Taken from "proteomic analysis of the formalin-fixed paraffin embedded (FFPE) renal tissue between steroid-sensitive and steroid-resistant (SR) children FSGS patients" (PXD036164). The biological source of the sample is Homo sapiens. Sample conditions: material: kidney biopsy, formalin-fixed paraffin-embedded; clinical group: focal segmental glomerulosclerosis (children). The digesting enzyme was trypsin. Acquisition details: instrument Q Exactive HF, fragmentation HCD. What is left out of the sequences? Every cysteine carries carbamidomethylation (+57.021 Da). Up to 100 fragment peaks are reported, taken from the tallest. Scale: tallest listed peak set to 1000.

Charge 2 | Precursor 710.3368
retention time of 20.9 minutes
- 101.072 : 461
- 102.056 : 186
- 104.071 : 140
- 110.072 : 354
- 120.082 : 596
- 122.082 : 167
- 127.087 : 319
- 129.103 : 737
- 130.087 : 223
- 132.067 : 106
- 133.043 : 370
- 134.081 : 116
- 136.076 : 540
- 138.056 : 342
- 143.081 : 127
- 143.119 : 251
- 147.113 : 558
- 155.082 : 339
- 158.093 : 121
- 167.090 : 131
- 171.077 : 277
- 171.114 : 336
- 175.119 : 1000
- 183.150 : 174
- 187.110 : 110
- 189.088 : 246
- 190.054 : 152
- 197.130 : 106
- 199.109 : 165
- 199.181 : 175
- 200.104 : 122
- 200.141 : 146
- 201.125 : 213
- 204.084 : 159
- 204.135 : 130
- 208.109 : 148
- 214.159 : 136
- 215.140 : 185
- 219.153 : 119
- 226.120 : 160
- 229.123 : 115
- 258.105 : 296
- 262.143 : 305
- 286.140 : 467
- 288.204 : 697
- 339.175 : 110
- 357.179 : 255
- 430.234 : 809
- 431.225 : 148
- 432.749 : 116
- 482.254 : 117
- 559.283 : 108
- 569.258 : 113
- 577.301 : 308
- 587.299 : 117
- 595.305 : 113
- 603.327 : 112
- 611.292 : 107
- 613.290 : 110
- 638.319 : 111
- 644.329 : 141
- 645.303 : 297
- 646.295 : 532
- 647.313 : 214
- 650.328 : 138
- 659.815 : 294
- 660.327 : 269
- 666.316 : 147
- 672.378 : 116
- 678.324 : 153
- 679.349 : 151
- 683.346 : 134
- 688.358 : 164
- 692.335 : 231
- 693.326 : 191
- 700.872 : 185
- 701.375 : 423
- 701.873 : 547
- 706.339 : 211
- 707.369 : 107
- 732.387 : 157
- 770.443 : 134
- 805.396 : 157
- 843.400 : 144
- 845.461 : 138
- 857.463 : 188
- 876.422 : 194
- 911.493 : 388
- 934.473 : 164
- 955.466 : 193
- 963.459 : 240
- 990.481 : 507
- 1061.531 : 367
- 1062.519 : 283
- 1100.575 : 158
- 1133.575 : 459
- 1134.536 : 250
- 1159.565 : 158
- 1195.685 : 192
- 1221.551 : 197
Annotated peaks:
imm(E): 102.056
imm(F): 120.082
y1-H2O: 129.103
y1-NH3: 130.087
imm(C(cam)): 133.043
y1: 147.113
a2: 171.114
b2: 199.109
y2: 262.143
internal GAVE: 357.179
y4: 430.234
y5-H2O: 559.283
y5: 577.301
y12^2: 611.292
y13^2: 659.815
y6: 706.339
y7: 805.396
y10: 990.481
y11: 1061.531
y12: 1221.551
Leading candidate: TPCAGGAVEFPADK, 0.99
Molecular formula: C61H94N16O21S
Explained intensity: 28%
Bonds covered: 10 of 13
Source protein: Protein amnionless (AMN, Q9BXJ7)
Neutral mass: 1418.659 Da
Stretches of unproven order: G5-A7, P11-A12